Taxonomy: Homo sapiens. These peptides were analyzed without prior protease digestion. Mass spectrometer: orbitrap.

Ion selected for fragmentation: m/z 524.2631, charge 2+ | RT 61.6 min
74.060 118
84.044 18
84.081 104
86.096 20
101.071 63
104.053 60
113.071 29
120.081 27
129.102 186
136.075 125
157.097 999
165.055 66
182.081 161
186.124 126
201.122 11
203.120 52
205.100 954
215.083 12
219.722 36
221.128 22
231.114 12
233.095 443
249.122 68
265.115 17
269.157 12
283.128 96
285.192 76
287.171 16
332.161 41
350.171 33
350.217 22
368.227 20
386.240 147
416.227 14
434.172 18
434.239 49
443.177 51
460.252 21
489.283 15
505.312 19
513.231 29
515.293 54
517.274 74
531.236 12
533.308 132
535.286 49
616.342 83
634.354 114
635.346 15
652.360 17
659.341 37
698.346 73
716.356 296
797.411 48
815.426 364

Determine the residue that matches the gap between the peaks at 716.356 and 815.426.
Peak-to-peak difference 99.070; matches valine (V), residue mass 99.068.

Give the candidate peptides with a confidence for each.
{"TMVGKTFTY": 0.99}

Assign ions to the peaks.
74.06 = a1 | 84.08 = imm(K-17) | 104.05 = imm(M) | 120.08 = imm(F) | 129.10 = int(VG-28) | 136.08 = imm(Y) | 157.10 = int(VG) | 182.08 = y1 | 186.12 = int(GK) | 203.12 = int(MV-28) | 205.10 = a2 | 215.08 = b2-18 | 221.13 = int(TF-28) | 231.11 = int(MV) | 233.10 = b2 | 249.12 = int(TF) | 265.12 = y2-18 | 283.13 = y2 | 285.19 = int(VGK) | 287.17 = int(GKT) | 332.16 = b3 | 350.17 = y6-17^2 | 386.24 = int(VGKT) | 434.24 = int(GKTF) | 489.28 = a5 | 513.23 = y4-18 | 517.27 = b5 | 531.24 = y4 | 659.34 = y5 | 698.35 = y6-18 | 716.36 = y6 | 797.41 = y7-18 | 815.43 = y7